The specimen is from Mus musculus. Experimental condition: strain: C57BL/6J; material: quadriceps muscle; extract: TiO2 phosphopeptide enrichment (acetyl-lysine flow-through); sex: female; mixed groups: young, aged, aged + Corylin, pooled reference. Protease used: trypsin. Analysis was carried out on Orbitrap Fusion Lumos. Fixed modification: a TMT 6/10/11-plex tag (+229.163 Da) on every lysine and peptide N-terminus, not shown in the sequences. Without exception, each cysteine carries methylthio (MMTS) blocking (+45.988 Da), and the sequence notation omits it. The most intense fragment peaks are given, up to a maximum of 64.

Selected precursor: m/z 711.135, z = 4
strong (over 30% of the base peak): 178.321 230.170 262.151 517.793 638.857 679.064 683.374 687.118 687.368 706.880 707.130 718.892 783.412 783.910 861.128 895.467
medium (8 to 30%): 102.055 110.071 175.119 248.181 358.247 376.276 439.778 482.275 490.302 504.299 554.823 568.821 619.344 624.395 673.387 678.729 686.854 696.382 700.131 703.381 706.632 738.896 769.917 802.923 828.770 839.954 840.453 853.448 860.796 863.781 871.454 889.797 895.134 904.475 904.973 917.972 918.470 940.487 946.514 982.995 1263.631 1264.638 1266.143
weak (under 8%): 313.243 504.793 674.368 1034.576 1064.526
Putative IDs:
1. QKYEETQAELEASQKESR [secure]
Modifications: only the fixed ones
Share of listed intensity explained: 66%
Cleavages seen: 14 of 17
Protein: Myosin-4 (Myh4, Q5SX39)
Residues the ladder does not order: S13-E16
Peak labels:
102.06: imm. E
175.12: y1
230.17: cleaved tag
262.15: y2
358.25: b2²⁺
439.78: b3²⁺
482.28: y6²⁺
504.30: b4²⁺
517.79: y7²⁺
568.82: b5²⁺
619.34: b6²⁺
638.86: y9²⁺
674.37: b7-H2O²⁺
683.37: b7²⁺
703.38: y10²⁺
706.63: prec-H2O⁴⁺
706.88: prec-NH3⁴⁺
707.13: prec-NH3⁴⁺ M+1
718.89: b8²⁺
738.90: y11²⁺
783.41: b9²⁺
783.91: b9²⁺ M+1
802.92: y12²⁺
828.77: y17³⁺
839.95: b10²⁺
840.45: b10²⁺ M+1
853.45: y13²⁺
860.80: b16³⁺
861.13: b16³⁺ M+1
895.47: b11-H2O²⁺
904.48: b11²⁺
904.97: b11²⁺ M+1
917.97: y14²⁺
918.47: y14²⁺ M+1
946.51: y6-NH3
1034.58: y7